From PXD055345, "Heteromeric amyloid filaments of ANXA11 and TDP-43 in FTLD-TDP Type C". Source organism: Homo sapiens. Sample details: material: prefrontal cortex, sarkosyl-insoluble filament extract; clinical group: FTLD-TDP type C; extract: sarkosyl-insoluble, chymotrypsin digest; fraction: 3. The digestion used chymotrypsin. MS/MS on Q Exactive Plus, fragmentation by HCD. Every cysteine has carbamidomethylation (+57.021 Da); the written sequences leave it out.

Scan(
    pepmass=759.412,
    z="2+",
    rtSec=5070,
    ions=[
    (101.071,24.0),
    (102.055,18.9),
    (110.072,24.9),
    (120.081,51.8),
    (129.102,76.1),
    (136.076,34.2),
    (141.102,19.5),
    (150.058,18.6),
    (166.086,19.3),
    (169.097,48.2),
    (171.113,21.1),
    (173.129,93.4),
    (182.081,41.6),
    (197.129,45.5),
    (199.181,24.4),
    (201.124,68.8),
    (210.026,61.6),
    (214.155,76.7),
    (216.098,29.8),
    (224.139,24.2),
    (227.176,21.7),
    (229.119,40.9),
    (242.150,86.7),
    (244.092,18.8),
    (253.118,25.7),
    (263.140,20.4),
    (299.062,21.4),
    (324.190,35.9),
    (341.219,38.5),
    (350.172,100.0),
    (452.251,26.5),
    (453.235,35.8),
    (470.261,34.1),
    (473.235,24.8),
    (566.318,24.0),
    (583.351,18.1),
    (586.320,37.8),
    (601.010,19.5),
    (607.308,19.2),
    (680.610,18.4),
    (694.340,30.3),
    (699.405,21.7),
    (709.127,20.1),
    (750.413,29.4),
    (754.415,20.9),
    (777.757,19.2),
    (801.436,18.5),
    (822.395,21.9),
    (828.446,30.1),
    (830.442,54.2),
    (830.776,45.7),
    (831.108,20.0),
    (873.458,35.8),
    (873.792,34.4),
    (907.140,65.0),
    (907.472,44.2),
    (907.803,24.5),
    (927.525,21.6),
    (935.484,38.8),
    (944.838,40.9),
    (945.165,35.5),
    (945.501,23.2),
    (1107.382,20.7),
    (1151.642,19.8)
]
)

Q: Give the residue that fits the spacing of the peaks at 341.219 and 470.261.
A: Taking the difference yields 129.042, in agreement with glutamate (E), residue mass 129.043.

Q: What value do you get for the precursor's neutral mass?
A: Result 1516.809 Da; calc: (m/z − 1.00728) × 2.

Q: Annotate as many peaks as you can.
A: 182.081 -> y(1) +Y, 253.118 -> y(2) +A, 350.172 -> y(3) +P, 607.308 -> y(5) +KE, 694.340 -> y(6) +S, 822.395 -> y(7) +Q, 935.484 -> y(8) +L, 242.150 -> b(2) +QL, 341.219 -> b(3) +V, 470.261 -> b(4) +E, 583.351 -> b(5) +I, 224.139 -> b(2)-H2O, 324.190 -> b(3)-NH3, 452.251 -> b(4)-H2O, 453.235 -> b(4)-NH3, 566.318 -> b(5)-NH3, 101.071 -> a(1), 214.155 -> a(2), 750.413 -> precursor-H2O++, 473.235 -> internal-QSKE, 102.055 -> immonium E, 136.076 -> immonium Y

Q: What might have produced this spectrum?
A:
* QLVEILQSKEPAY (confident, 99%)

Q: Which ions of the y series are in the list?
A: y1, y2, y3, y5, y6, y7 and y8.

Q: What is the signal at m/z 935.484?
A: m/z 935.484, ion y(8), the last 8 residues (LQSKEPAY), charge 1+.